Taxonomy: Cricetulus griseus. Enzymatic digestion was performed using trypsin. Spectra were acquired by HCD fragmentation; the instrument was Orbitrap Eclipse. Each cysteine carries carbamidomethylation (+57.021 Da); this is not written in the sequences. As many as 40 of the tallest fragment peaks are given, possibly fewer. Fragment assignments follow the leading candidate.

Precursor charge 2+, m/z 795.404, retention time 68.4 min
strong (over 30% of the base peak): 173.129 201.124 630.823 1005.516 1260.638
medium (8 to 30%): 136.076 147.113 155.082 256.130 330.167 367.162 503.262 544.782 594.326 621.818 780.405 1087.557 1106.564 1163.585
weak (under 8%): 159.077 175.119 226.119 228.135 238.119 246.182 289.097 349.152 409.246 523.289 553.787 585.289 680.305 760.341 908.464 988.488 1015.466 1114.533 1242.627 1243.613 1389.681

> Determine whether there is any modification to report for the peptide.
No modifications to list.

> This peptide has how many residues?
Number of residues: 14.

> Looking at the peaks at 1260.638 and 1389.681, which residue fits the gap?
Spacing 129.043 -> glutamate (E), residue mass 129.043.

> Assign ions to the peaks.
| m/z | ion |
|---|---|
| 147.113 | y1 +K |
| 246.182 | y2 +V |
| 409.246 | y3 +Y |
| 523.289 | y4 +N |
| 594.326 | y5 +A |
| 780.405 | y6 +W |
| 908.464 | y7 +Q |
| 1005.516 | y8 +P |
| 503.262 | y8++ |
| 1106.564 | y9 +T |
| 553.787 | y9++ |
| 1163.585 | y10 +G |
| 1260.638 | y11 +P |
| 630.823 | y11++ |
| 1389.681 | y12 +E |
| 201.124 | b2 +SL |
| 330.167 | b3 +E |
| 585.289 | b6 +PGT |
| 988.488 | y8-NH3 |
| 544.782 | y9-H2O++ |
| 1242.627 | y11-H2O |
| 1243.613 | y11-NH3 |
| 621.818 | y11-H2O++ |
| 173.129 | a2 |
| 155.082 | PG internal |
| 159.077 | GT internal |
| 226.119 | PQ internal |
| 238.119 | PGT-H2O internal |
| 256.130 | PGT internal |
| 349.152 | ANY internal |
| 760.341 | PQWANY internal |
| 136.076 | imm(Y) |

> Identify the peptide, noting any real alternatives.
SLEPGTPQWANYVK
Reliability: near certain, 99%

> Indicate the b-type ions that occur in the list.
b2, b3 and b6.

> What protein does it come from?
Galactokinase (I79_014328, G3HTU8), residues 103 to 116; the same sequence is also encoded elsewhere (other genes: 1).